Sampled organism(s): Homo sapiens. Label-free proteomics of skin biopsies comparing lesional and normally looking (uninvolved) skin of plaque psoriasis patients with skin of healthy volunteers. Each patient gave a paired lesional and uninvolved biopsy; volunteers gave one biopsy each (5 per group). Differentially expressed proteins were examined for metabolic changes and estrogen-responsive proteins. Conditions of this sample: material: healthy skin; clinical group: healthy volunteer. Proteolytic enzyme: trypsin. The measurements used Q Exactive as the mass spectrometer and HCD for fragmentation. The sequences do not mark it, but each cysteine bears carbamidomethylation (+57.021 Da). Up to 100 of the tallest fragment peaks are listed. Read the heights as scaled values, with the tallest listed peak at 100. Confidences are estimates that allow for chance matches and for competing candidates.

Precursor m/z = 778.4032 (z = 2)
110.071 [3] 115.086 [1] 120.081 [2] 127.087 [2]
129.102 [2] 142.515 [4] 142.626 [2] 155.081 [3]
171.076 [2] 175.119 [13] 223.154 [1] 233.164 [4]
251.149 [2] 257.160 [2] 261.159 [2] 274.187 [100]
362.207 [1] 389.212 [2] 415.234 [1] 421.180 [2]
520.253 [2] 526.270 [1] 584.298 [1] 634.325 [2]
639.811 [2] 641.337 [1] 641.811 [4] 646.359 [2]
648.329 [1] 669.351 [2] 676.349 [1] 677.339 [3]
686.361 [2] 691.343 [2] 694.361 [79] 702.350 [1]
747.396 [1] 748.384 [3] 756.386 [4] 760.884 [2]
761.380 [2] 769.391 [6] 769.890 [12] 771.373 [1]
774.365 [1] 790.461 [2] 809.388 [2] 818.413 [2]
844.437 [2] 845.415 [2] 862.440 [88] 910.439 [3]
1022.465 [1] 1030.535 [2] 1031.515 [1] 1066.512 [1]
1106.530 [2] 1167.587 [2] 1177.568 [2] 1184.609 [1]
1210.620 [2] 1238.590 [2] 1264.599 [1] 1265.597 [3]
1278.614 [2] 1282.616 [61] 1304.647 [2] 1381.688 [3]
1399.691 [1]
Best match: FLTAGRTDPAHDVR [99%]
Modifications: none
Elemental formula: C67H106N22O21
Theoretical neutral mass: 1554.7903 Da
Precursor mass error: +1.0 ppm
Explained intensity: 89%
Bonds covered: 9 of 13
From protein: Collagen alpha-1(VI) chain (COL6A1, P12109)
Protein positions: 859-872
Precursor neutral mass: 1554.792 Da
Stretches of unproven order: F1-L2, A4-R6, P9-A10
Peak assignments: immonium H = 110.071 | immonium F = 120.081 | y1 = 175.119 | a2 = 233.164 | y2-17 = 257.160 | b2 = 261.159 | y2 = 274.187 | b3 = 362.207 | y3 = 389.212 | b4-18 = 415.234 | int. DPAH = 421.180 | int. PAHDV = 520.253 | y4 = 526.270 | b11^2+ = 584.298 | y12-17^2+ = 639.811 | b12^2+ = 641.811 | b6 = 646.359 | y12^2+ = 648.329 | y6-18 = 676.349 | y6-17 = 677.339 | b13^2+ = 691.343 | y6 = 694.361 | parent-18^2+ = 769.391 | parent-17^2+ = 769.890 | y7 = 809.388 | b8-18 = 844.437 | b8-17 = 845.415 | b8 = 862.440 | y8 = 910.439 | b10 = 1030.535 | y10-17 = 1106.530 | b11 = 1167.587 | y11-17 = 1177.568 | b12-18 = 1264.599 | b12-17 = 1265.597 | y12-17 = 1278.614 | b12 = 1282.616 | b13 = 1381.688